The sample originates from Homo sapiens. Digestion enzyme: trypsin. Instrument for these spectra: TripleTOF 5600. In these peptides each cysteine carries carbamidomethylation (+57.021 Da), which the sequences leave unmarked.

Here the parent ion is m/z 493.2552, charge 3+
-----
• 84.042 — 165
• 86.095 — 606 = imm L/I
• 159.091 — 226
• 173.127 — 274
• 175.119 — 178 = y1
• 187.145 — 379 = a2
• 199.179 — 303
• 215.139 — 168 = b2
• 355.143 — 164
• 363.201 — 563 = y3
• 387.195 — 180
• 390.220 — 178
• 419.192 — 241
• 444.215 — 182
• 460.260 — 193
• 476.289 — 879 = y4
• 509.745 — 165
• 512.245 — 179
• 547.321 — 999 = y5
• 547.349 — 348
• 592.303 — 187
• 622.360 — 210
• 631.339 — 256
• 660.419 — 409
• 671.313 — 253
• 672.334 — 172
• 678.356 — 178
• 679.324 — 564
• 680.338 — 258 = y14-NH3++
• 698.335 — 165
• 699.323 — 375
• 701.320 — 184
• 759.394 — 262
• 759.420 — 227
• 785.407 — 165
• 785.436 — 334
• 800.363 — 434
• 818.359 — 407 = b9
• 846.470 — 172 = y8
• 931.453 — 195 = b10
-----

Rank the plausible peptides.
TLGDSSAGEIALSTR, firm, 99%

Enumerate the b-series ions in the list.
b2, b9 and b10.

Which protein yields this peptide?
Platelet-derived growth factor receptor beta (PDGFRB, P09619), residues 356 to 370.

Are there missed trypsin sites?
No missed cleavages.